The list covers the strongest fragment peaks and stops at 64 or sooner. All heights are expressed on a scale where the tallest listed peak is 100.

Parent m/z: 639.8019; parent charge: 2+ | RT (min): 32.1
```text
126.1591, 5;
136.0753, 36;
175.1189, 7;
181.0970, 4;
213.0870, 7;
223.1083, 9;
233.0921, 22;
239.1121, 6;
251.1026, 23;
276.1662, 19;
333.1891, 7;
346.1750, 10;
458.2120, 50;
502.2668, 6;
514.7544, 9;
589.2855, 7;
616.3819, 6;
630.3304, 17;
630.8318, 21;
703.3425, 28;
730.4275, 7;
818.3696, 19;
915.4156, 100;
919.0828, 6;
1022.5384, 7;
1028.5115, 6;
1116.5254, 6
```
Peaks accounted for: 915.4156 = y8; 458.2120 = y8^2; 136.0753 = Y immonium; 703.3425 = y6; 251.1026 = b2; 233.0921 = b2-18; 818.3696 = y7; 276.1662 = y2; 346.1750 = b3-18; 223.1083 = a2; 514.7544 = y9^2; 175.1189 = y1; 213.0870 = int(PD); 502.2668 = y4; 1028.5115 = y9
Peptide matches:
#1 YSLPDNSPETR | 0.99
Molecular formula: C54H83N15O21; Monoisotopic mass: 1277.5888 Da; Precursor error: +0.4 ppm; Matched intensity: 78%; Residues the ladder does not order: Y1-S2, N6-S7, P8-E9

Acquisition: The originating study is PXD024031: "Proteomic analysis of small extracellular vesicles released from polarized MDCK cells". In terms of species, the sample is from Canis lupus familiaris. Protein cleavage by trypsin. The mass spectrometer used for acquisition was Q Exactive.